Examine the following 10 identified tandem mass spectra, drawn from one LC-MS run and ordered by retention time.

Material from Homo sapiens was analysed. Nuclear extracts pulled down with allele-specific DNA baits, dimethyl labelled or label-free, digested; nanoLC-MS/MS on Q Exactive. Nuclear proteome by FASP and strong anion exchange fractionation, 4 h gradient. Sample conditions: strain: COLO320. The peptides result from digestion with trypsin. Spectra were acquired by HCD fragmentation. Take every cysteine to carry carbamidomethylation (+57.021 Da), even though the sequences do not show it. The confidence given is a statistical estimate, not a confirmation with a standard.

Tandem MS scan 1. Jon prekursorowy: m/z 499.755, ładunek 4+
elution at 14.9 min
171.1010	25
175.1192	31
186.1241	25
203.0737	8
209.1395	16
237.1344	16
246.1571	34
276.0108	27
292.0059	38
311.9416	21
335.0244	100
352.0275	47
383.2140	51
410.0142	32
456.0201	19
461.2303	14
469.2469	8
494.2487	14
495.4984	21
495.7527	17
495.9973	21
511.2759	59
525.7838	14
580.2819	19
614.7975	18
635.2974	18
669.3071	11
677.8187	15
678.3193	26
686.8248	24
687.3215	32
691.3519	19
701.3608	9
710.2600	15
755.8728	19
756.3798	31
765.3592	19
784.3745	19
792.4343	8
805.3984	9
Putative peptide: KGSNVESRPASDGSLQHAR
Match probability: 0.99
Monoisotopic mass: 1994.9882 Da
Neutral mass: 1994.991 Da
What each peak is: y1 = 175.1192 | b2 = 186.1241 | y2 = 246.1571 | y3 = 383.2140 | y13+++ = 461.2303 | b5-NH3 = 469.2469 | y4-NH3 = 494.2487 | precursor-NH3++++ = 495.4984 | precursor-NH3++++ iso1 = 495.7527 | y4 = 511.2759 | b12++ = 614.7975 | b14-H2O++ = 677.8187 | b14-NH3++ = 678.3193 | b14++ = 686.8248 | b14++ iso1 = 687.3215 | y13++ = 691.3519 | y14++ = 755.8728 | y14++ iso1 = 756.3798 | y15++ = 805.3984

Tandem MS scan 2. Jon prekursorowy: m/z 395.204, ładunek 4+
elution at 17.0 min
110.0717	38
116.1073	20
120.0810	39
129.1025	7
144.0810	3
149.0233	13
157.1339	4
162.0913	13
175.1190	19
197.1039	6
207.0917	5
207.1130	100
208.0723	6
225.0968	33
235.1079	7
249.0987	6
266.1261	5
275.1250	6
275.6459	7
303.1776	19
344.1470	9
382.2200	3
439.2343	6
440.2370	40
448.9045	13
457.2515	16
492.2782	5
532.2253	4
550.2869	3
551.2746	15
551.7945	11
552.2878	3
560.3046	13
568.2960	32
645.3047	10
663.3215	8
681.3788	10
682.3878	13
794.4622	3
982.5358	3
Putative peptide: SFSHHSTLIQHQR
Match probability: 0.99
Monoisotopic mass: 1576.7859 Da
Neutral mass: 1576.787 Da
What each peak is: Imm-H = 110.0717 | Imm-F = 120.0810 | y1 = 175.1190 | internal SH-CO = 197.1039 | a2 = 207.1130 | internal SH = 225.0968 | b2 = 235.1079 | internal QH = 266.1261 | internal HH = 275.1250 | y2 = 303.1776 | y3 = 440.2370 | y4-H2O = 550.2869 | y9-NH3++ = 551.7945 | y9++ = 560.3046 | y4 = 568.2960 | y5 = 681.3788 | y6 = 794.4622 | y8 = 982.5358

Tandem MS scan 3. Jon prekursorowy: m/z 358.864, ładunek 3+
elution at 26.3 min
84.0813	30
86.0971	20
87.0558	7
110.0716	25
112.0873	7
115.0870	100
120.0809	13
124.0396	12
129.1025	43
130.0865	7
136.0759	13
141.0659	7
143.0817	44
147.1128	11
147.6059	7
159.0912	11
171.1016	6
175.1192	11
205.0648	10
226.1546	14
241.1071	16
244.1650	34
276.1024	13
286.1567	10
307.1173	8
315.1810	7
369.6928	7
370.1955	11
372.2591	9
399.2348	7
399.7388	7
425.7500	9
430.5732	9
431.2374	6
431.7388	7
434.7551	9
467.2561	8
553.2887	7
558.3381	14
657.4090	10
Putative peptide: AAAGM[Oxidation]VWKPK
Match probability: 0.99
Monoisotopic mass: 1073.5692 Da
Neutral mass: 1073.570 Da
What each peak is: Imm-K-NH3 = 84.0813 | a2 = 115.0870 | y1-H2O = 129.1025 | y1-NH3 = 130.0865 | b2 = 143.0817 | y1 = 147.1128 | Imm-W = 159.0912 | internal GM[Oxidation] = 205.0648 | y2-H2O = 226.1546 | y2 = 244.1650 | internal AGM[Oxidation] = 276.1024 | internal VW = 286.1567 | internal WK = 315.1810 | y3 = 372.2591 | y7-CH4SO++ = 399.2348 | y7++ = 431.2374 | y4 = 558.3381 | y5 = 657.4090

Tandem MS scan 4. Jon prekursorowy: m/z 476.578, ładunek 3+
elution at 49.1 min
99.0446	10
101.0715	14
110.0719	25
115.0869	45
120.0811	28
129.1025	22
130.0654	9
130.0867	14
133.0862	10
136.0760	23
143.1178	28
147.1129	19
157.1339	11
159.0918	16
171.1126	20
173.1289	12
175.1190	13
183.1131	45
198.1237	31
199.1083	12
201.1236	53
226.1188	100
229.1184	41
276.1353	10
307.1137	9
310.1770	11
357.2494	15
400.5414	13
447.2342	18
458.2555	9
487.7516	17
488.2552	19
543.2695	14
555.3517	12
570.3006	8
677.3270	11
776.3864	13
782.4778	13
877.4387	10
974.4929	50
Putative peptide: IDPQPTSLEHYK
Match probability: 0.99
Monoisotopic mass: 1426.7092 Da
Neutral mass: 1426.712 Da
What each peak is: Imm-Q = 101.0715 | Imm-H = 110.0719 | y1-H2O = 129.1025 | y1-NH3 = 130.0867 | Imm-Y = 136.0760 | y1 = 147.1129 | a2 = 201.1236 | b2 = 229.1184 | y2 = 310.1770 | y10+++ = 400.5414 | y3 = 447.2342 | y8++ = 487.7516 | y8++ iso1 = 488.2552 | y9-NH3++ = 543.2695 | y6 = 776.3864 | y7 = 877.4387 | y8 = 974.4929

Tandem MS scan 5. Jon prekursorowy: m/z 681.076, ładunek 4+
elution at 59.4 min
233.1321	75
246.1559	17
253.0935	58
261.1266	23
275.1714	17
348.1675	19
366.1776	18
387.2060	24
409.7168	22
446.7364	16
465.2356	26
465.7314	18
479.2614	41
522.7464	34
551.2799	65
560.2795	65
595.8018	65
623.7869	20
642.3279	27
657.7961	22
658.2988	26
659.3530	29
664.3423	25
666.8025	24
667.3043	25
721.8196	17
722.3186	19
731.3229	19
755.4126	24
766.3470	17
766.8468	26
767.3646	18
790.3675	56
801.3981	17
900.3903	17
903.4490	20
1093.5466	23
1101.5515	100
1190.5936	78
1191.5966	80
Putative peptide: HDLLQGHQN[Deamidated]GSGSQAPSGGHLYGFGAK
Match probability: 0.90
Next best: HDLLQGHQ[Deamidated]NGSGSQAPSGGHLYGFGAK (0.05)
Same sequence; the site is what is uncertain.
Monoisotopic mass: 2720.2691 Da
Neutral mass: 2720.275 Da
What each peak is under the best match: b2 = 253.0935 | y3 = 275.1714 | b3-H2O = 348.1675 | b3 = 366.1776 | y8++ = 446.7364 | b8++ = 465.2356 | b4 = 479.2614 | b9++ = 522.7464 | y12++ = 595.8018 | y6 = 642.3279 | b13-H2O++ = 657.7961 | b13-H2O++ iso1 = 658.2988 | b6 = 664.3423 | b13++ = 666.8025 | b13++ iso1 = 667.3043 | b14-H2O++ = 721.8196 | b14-NH3++ = 722.3186 | y7 = 755.4126 | b15++ = 766.3470 | b15++ iso1 = 766.8468 | y16++ = 767.3646 | b7 = 801.3981 | y11 = 1093.5466 | y12 = 1190.5936 | y12 iso1 = 1191.5966

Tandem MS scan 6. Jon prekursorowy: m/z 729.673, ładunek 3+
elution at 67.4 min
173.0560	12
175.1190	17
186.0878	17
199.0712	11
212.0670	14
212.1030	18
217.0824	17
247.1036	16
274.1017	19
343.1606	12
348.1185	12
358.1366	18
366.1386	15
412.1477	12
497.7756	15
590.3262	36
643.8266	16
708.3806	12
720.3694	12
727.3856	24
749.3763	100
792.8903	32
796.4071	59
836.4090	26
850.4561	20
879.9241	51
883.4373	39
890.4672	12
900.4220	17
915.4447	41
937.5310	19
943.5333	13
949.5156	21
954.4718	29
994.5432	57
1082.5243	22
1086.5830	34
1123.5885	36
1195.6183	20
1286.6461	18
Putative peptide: N[Deamidated]GGQASSSPNYEGPLHSLQSR
Match probability: 0.98
Monoisotopic mass: 2185.9988 Da
Neutral mass: 2185.997 Da
What each peak is: b2 = 173.0560 | y1 = 175.1190 | internal GQ = 186.0878 | b3-H2O = 212.0670 | internal PN = 212.1030 | b4 = 358.1366 | b5-NH3 = 412.1477 | y9++ = 497.7756 | y5 = 590.3262 | y11++ = 643.8266 | y6 = 727.3856 | y13++ = 749.3763 | y14++ = 792.8903 | y15++ = 836.4090 | y16++ = 879.9241 | y17++ = 915.4447 | y8 = 937.5310 | y9 = 994.5432 | y10 = 1123.5885 | y11 = 1286.6461

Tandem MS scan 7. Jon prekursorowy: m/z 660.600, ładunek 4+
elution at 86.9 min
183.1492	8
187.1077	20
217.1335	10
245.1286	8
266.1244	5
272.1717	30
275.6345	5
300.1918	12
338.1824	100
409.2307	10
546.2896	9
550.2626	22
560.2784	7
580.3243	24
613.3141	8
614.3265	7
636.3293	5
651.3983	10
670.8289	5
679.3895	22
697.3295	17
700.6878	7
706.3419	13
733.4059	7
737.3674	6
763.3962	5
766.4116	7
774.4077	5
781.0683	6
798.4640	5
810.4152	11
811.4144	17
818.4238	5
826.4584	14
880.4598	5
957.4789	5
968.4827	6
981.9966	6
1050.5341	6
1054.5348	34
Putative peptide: SVLLQHQLTHGNEKPFLFPDYR
Match probability: 0.90
Monoisotopic mass: 2638.3656 Da
Neutral mass: 2638.371 Da
What each peak is: b2 = 187.1077 | internal PF-CO = 217.1335 | internal PF = 245.1286 | internal QH = 266.1244 | y4++ = 275.6345 | b3 = 300.1918 | y2 = 338.1824 | y4 = 550.2626 | y5 = 697.3295 | y6 = 810.4152 | y20+++ = 818.4238 | precursor+++ = 880.4598 | y7 = 957.4789 | y8 = 1054.5348

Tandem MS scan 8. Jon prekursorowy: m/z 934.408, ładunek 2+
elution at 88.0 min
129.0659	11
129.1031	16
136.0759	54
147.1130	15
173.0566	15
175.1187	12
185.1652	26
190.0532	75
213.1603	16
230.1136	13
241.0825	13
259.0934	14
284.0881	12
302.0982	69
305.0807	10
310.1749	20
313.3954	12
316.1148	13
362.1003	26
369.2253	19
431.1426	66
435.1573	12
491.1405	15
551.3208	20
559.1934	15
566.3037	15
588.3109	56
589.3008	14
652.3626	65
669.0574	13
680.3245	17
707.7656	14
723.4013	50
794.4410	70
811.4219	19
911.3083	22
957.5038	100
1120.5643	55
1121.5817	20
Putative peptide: [Carbamyl]-M[Oxidation]NGEEQYYAATQLYK
Match probability: 0.90
Monoisotopic mass: 1866.8094 Da
Neutral mass: 1866.801 Da
What each peak is: y1-H2O = 129.1031 | Imm-Y = 136.0759 | y1 = 147.1130 | internal TQ = 230.1136 | internal EE-H2O = 241.0825 | internal EE = 259.0934 | y2 = 310.1749 | internal GEE = 316.1148 | y4 = 551.3208 | y5 = 652.3626 | y11-H2O++ = 680.3245 | y6 = 723.4013 | y7 = 794.4410 | b7 = 911.3083 | y8 = 957.5038 | y9 = 1120.5643

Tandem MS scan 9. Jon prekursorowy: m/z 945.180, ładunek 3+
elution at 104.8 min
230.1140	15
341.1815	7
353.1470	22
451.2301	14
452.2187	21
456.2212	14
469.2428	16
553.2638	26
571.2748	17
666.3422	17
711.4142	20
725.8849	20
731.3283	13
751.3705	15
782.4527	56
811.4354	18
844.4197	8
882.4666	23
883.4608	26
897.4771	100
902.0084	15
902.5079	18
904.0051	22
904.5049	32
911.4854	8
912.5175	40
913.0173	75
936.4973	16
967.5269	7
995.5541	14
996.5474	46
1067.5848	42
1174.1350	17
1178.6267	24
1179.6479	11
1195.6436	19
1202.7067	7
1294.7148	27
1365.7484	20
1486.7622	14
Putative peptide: QTASVTLQAIAAQNAAVQAVN[Deamidated]AHSNILK
Match probability: 0.90
Monoisotopic mass: 2832.5094 Da
Neutral mass: 2832.518 Da
What each peak is: b2 = 230.1140 | b5-H2O = 469.2428 | b6-NH3 = 571.2748 | y6 = 711.4142 | y7 = 782.4527 | b8-H2O = 811.4354 | b9-H2O = 882.4666 | b9-NH3 = 883.4608 | y8 = 897.4771 | y19++ = 967.5269 | b10-H2O = 995.5541 | y9 = 996.5474 | y10 = 1067.5848 | y23++ = 1174.1350 | y11-NH3 = 1178.6267 | y11 = 1195.6436 | y12 = 1294.7148 | y13 = 1365.7484

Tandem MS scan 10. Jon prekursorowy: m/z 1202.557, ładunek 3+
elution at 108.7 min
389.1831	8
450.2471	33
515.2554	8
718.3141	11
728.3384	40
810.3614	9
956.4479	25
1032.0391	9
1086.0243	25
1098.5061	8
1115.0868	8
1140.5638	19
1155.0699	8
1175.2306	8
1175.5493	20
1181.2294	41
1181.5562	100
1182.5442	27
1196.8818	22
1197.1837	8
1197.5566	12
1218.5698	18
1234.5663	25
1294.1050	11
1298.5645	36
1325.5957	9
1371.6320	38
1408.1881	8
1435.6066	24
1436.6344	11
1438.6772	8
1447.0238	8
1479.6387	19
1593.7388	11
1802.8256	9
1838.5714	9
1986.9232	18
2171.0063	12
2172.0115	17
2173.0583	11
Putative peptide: RSAAEM[Oxidation]YGSVTEHPSPSPLLSSSFDLDYDFQR
Match probability: 0.90
Monoisotopic mass: 3604.6416 Da
Neutral mass: 3604.649 Da
What each peak is: y3 = 450.2471 | b5 = 515.2554 | b13++ = 718.3141 | y5 = 728.3384 | b15++ = 810.3614 | y7 = 956.4479 | y19++ = 1086.0243 | b21-H2O++ = 1098.5061 | precursor-NH3+++ = 1196.8818 | b12-CH4SO = 1234.5663 | b12 = 1298.5645 | b25++ = 1325.5957 | b13-CH4SO = 1371.6320 | b13 = 1435.6066 | y12 = 1479.6387 | y15 = 1802.8256 | y17 = 1986.9232 | y19 = 2171.0063 | y19 iso1 = 2172.0115